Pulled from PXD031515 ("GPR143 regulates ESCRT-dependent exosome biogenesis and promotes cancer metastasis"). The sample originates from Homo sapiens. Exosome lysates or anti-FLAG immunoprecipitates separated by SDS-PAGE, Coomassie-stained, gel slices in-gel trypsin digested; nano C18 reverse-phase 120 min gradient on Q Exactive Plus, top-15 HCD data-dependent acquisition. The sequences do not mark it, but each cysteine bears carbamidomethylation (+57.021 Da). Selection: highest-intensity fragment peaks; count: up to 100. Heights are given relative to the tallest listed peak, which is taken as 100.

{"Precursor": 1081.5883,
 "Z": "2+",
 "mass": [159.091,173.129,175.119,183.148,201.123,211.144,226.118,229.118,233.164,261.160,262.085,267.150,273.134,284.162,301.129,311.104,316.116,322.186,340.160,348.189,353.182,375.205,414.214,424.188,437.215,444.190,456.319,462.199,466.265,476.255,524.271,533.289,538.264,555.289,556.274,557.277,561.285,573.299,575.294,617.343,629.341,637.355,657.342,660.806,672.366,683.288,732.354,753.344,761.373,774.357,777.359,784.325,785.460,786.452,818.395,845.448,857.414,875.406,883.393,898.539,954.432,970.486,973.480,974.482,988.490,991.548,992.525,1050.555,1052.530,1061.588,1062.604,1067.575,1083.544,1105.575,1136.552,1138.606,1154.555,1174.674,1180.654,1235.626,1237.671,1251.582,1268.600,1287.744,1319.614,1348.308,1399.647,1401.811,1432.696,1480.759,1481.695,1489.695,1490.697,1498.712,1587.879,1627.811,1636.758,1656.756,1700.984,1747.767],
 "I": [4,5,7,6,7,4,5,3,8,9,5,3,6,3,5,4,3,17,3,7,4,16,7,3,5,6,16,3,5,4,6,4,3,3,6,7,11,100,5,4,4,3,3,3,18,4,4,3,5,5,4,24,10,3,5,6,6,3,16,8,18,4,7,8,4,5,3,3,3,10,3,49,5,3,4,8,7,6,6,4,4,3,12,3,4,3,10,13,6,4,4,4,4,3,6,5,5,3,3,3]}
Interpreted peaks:
159.091 → immonium W
173.129 → a2
201.123 → b2
284.162 → b3-H2O
301.129 → int WGG
340.160 → int PQN
348.189 → y3
414.214 → int LWGG
444.190 → b4-H2O
462.199 → b4
476.255 → y4
555.289 → y5-H2O
556.274 → y5-NH3
557.277 → b5-H2O
573.299 → y5
575.294 → b5
672.366 → y6
761.373 → b6
785.460 → y7
786.452 → y7 isotope
818.395 → b7
857.414 → b8-H2O
875.406 → b8
898.539 → y8
970.486 → b9-H2O
988.490 → b9
1061.588 → y9
1062.604 → y9 isotope
1083.544 → b10-H2O
1174.674 → y10
1287.744 → y11
1401.811 → y13
1587.879 → y14
1700.984 → y15
Best hit: SITCLWGGLLYIIVPQNSK [0.99]
Chemical formula: C100H160N24O27S
From protein: TRPM8 channel-associated factor 1 (TCAF1, Q9Y4C2)
Location: 605-623
Organism: Homo sapiens